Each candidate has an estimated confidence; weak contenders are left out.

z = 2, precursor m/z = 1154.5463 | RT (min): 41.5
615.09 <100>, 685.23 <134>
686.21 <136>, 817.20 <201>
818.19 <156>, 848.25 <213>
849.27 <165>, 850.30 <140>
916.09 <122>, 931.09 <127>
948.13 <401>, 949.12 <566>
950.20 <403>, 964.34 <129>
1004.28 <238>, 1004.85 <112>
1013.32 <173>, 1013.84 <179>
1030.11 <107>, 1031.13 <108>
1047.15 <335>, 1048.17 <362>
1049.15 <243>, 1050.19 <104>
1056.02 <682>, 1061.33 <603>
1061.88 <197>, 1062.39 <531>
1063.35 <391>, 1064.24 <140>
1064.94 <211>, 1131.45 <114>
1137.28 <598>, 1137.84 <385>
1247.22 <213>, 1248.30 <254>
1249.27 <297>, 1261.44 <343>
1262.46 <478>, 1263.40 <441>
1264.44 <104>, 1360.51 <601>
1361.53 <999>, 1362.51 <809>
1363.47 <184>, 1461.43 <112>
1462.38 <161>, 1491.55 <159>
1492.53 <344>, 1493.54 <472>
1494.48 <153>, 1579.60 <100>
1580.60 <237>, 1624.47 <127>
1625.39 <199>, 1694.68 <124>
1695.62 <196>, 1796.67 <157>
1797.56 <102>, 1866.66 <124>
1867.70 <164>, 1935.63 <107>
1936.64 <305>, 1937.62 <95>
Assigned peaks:
  615.09 y6
  817.20 y8
  948.13 y9
  1047.15 y10
  1247.22 y12
  685.23 b7
  848.25 b8
  1061.33 b10
  1261.44 b12
  1360.51 b13
  1491.55 b14
  931.09 y9-17
  1131.45 b11-17
Peptide call: STGKPTLYNVSLVMSDTAGTCY
Match probability: 90%
PTMs: none
Chemical formula: C99H158N24O35S2
Theoretical neutral mass: 2307.0763 Da
Bond coverage: 7 of 21
Protein: Immunoglobulin mu heavy chain (P0DOX6)
Residues: 555-576
Organism: Homo sapiens
Stretches of unproven order: S1-L7, N9-V10, S11-L12, S15-D16, T17-Y22

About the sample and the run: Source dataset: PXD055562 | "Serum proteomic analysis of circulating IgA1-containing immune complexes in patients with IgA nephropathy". Origin (species): Homo sapiens. Proteolytic enzyme: trypsin. The peptides were measured on LTQ Orbitrap Velos. MS2 resolution: low (0.5 m/z tolerance).